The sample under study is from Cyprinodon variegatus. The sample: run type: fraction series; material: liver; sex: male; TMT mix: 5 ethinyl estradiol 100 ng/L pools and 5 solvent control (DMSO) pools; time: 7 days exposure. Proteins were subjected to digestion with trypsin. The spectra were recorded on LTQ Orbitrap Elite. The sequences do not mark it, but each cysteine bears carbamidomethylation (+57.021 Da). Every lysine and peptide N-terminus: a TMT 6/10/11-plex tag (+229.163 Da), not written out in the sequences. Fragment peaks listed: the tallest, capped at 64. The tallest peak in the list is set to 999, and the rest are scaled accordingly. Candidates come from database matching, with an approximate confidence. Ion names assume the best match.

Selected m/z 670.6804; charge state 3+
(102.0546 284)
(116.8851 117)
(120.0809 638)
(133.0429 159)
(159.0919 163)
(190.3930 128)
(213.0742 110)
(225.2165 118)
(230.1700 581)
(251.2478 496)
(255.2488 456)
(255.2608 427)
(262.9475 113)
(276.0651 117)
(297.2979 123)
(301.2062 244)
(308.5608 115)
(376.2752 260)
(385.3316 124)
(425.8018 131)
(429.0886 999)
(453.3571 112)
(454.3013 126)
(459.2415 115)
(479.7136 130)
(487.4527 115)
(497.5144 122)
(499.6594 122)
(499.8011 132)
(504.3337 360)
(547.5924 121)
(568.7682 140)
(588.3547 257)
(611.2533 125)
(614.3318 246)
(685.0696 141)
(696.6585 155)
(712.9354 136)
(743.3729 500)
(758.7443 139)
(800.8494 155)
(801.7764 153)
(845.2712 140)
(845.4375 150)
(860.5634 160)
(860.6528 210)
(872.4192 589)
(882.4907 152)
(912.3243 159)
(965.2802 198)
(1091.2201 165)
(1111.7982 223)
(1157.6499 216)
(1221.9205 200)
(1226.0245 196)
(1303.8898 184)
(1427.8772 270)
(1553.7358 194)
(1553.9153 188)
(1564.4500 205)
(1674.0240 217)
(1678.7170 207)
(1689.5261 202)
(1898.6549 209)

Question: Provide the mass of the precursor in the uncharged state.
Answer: 2009.019 Da, calculated as (m/z − 1.00728) × 3.

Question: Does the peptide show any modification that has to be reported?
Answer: No reportable modification.

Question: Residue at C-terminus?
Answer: Lysine (K)

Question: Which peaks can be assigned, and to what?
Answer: 376.2752 (y1) | 504.3337 (y2) | 301.2062 (b1) | 614.3318 (b4) | 743.3729 (b5) | 872.4192 (b6) | 102.0546 (imm(E)) | 120.0809 (imm(F)) | 133.0429 (imm(C(cam))) | 230.1700 (cleaved tag)

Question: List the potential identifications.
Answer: APSEEEFVDCLQK, 99%

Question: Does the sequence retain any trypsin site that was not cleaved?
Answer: No.

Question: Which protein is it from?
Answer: Epidermal growth factor receptor kinase substrate 8-like protein 1 (A0A3Q2DGX3), residues 315 to 327; number of other genes with the same peptide: 1.

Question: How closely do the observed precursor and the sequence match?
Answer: The calculated m/z equals 670.6800; accordingly, the error equals +0.6 ppm.

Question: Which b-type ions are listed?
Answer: b1, b4, b5 and b6.